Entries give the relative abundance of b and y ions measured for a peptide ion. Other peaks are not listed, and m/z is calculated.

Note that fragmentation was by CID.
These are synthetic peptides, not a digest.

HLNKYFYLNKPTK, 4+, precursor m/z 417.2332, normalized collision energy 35
147.113 11 y_1
158.441 5 y_4(3+)
173.110 13 y_3(2+)
234.150 2 y_6(3+)
237.158 2 y_4(2+)
247.148 4 b_4(2+)
248.160 9 y_2
251.150 25 b_2
268.478 4 b_6(3+)
288.504 4 y_7(3+)
294.179 7 y_5(2+)
328.679 27 b_5(2+)
345.213 84 y_3
350.721 11 y_6(2+)
360.527 4 b_8(3+)
365.193 13 b_3
391.882 51 y_9(3+)
398.542 16 b_9(3+)
402.214 38 b_6(2+)
432.253 40 y_7(2+)
441.240 4 b_10(3+)
472.594 9 y_11(3+)
473.308 13 y_4
483.745 20 b_7(2+)
493.288 42 b_4
505.787 100 y_8(2+)
507.273 22 b_12(3+)
510.289 15 y_12(3+)
540.287 25 b_8(2+)
587.351 53 y_5
597.309 20 b_9(2+)
651.366 4 y_10(2+)
656.352 4 b_5
661.356 9 b_10(2+)
700.435 15 y_6
708.388 4 y_11(2+)
803.420 4 b_6
863.499 4 y_7

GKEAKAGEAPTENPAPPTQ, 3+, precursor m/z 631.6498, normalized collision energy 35
315.166 1 b_3
345.177 2 y_3
386.203 1 b_4
442.230 29 y_4
585.336 4 b_6
610.320 3 y_6
642.357 7 b_7
690.841 1 b_14(2+)
724.362 1 y_7
726.360 100 b_15(2+)
774.886 4 b_16(2+)
789.892 3 y_16(2+)
823.413 3 b_17(2+)
842.437 2 b_9
873.936 37 b_18(2+)

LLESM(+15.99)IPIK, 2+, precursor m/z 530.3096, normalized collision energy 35
227.175 25 b_2
356.218 5 b_3
357.250 19 y_3
417.225 2 y_7(2+)
443.250 2 b_4
470.334 6 y_4
473.768 6 y_8(2+)
590.285 4 b_5
617.369 4 y_5
703.370 11 b_6
704.401 26 y_6
833.444 100 y_7
913.506 4 b_8
946.528 4 y_8

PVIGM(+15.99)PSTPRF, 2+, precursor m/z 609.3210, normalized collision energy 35
197.128 13 b_2
310.213 10 b_3
352.690 2 y_6(2+)
367.234 5 b_4
419.240 15 y_3
426.208 6 y_7(2+)
454.718 2 y_8(2+)
511.260 12 y_9(2+)
514.269 28 b_5
520.288 6 y_4
526.781 7 b_10(2+)
560.795 4 y_10(2+)
698.354 3 b_7
704.373 100 y_6
799.402 9 b_8
851.408 10 y_7
908.429 54 y_8
1021.514 50 y_9
1120.582 2 y_10

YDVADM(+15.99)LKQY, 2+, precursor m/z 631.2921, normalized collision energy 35
182.081 8 y_1
279.098 44 b_2
310.140 36 y_2
349.681 7 y_5(2+)
378.166 29 b_3
438.235 33 y_3
449.203 14 b_4
476.726 4 b_8(2+)
492.247 14 y_8(2+)
540.755 76 b_9(2+)
549.760 4 y_9(2+)
551.319 14 y_4
564.230 16 b_5
698.354 20 y_5
711.265 11 b_6
813.381 45 y_6
824.349 53 b_7
884.418 62 y_7
952.444 100 b_8
983.487 33 y_8
1080.503 57 b_9
1098.514 6 y_9

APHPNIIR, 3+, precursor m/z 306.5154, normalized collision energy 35
169.097 2 b_2
175.119 13 y_1
201.147 4 y_3(2+)
258.169 2 y_4(2+)
259.130 3 b_5(2+)
288.203 30 y_2
372.214 1 b_7(2+)
375.224 12 y_6(2+)
401.287 9 y_3
403.209 4 b_4
423.751 100 y_7(2+)
515.330 7 y_4
517.252 2 b_5
612.383 3 y_5

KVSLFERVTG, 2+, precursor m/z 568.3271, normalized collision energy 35
177.087 1 y_2
228.171 6 b_2
315.203 2 b_3
411.229 1 y_7(2+)
428.287 5 b_4
430.753 6 b_7(2+)
432.257 9 y_4
480.287 9 b_8(2+)
504.280 1 y_9(2+)
530.811 17 b_9(2+)
561.299 12 y_5
575.355 1 b_5
704.398 4 b_6
708.367 34 y_6
821.452 13 y_7
860.499 2 b_7
908.484 100 y_8
959.567 3 b_8
1007.552 42 y_9

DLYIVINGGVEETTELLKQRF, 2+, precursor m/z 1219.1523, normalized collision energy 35
392.182 32 b_3
450.246 19 y_3
505.266 33 b_4
578.341 47 y_4
604.334 39 b_5
632.848 1 y_10(2+)
691.425 35 y_5
697.370 2 y_11(2+)
717.418 13 b_6
746.904 1 y_12(2+)
775.415 5 y_13(2+)
803.925 5 y_14(2+)
804.509 53 y_6
831.461 4 b_7
860.947 12 y_15(2+)
888.483 10 b_8
917.489 45 y_16(2+)
933.552 21 y_7
945.504 7 b_9
967.023 50 y_17(2+)
994.533 1 b_18(2+)
1023.565 37 y_18(2+)
1034.599 29 y_8
1044.572 8 b_10
1058.562 3 b_19(2+)
1105.097 34 y_19(2+)
1135.647 50 y_9
1136.613 76 b_20(2+)
1161.639 72 y_20(2+)
1173.615 5 b_11
1264.690 50 y_10
1302.658 4 b_12
1393.732 79 y_11
1403.705 4 b_13
1492.801 21 y_12
1504.753 2 b_14
1549.822 38 y_13
1606.844 88 y_14
1633.796 4 b_15
1720.886 100 y_15
1746.880 4 b_16
1833.970 57 y_16
1859.964 3 b_17
1933.039 25 y_17

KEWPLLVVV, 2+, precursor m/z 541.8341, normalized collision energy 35
217.155 15 y_2
316.223 6 y_3
429.307 2 y_4
433.760 25 b_7(2+)
444.224 8 b_3
483.295 100 b_8(2+)
639.444 6 y_6
654.361 2 b_5
767.445 15 b_6
866.513 50 b_7
965.582 10 b_8

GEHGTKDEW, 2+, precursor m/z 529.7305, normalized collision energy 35
205.097 8 y_1
324.130 9 b_3
334.140 2 y_2
363.164 2 b_7(2+)
381.152 3 b_4
427.686 21 b_8(2+)
436.698 100 y_7(2+)
449.167 2 y_3
482.199 4 b_5
501.220 1 y_8(2+)
577.262 3 y_4
610.294 3 b_6
678.309 5 y_5
725.321 4 b_7
735.331 28 y_6
854.364 16 b_8
872.390 5 y_7